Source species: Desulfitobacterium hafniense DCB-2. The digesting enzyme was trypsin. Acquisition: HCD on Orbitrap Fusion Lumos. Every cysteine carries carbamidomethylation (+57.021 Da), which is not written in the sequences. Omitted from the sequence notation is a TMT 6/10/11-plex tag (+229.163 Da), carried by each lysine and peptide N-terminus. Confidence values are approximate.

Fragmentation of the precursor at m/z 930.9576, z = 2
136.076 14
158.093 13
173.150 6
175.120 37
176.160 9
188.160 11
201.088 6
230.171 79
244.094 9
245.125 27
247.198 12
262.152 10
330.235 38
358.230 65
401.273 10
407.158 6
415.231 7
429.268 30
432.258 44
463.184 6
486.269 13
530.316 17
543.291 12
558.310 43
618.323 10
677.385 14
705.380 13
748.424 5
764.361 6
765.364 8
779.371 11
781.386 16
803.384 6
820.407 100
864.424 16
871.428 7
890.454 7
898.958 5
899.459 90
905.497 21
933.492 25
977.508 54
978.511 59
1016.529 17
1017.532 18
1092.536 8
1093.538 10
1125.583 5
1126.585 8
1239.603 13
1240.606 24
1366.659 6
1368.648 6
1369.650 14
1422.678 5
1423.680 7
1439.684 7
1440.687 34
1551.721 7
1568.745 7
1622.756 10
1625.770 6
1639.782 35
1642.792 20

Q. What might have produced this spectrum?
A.
#1 QAEFDIM[Oxidation]YGEGISR (firm, 99%)

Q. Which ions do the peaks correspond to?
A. 175.120 (y1), 262.152 (y2), 432.258 (y4), 618.323 (y6), 781.386 (y7), 358.230 (b1), 429.268 (b2), 558.310 (b3), 705.380 (b4), 820.407 (b5), 933.492 (b6), 158.093 (y1-NH3), 245.125 (y2-NH3), 415.231 (y4-NH3), 543.291 (y5-H2O), 764.361 (y7-NH3), 864.424 (y8-CH4SO), 977.508 (y9-CH4SO), 1092.536 (y10-CH4SO), 1239.603 (y11-CH4SO), 1368.648 (y12-CH4SO), 1439.684 (y13-CH4SO), 803.384 (b5-NH3), 1016.529 (b7-CH4SO), 1422.678 (b11-CH4SO), 330.235 (a1), 401.273 (a2), 530.316 (a3), 677.385 (a4), 905.497 (a6), 898.958 (p-CH4SO 2+), 201.088 (int AE), 244.094 (int GEG), 407.158 (int YGEG), 463.184 (int AEFD), 136.076 (imm Y), 230.171 (whole tag), 978.511 (y9-CH4SO iso1), 1017.532 (b7-CH4SO iso1), 1093.538 (y10-CH4SO iso1), 1423.680 (b11-CH4SO iso1)

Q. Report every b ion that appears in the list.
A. b1, b2, b3, b4, b5 and b6.

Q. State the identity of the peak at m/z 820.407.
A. The ion b5 gives the peak at m/z 820.407; it corresponds to the first 5 residues (QAEFD), charge 1+.

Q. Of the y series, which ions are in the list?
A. y1, y2, y4, y6 and y7.

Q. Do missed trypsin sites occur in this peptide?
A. None present.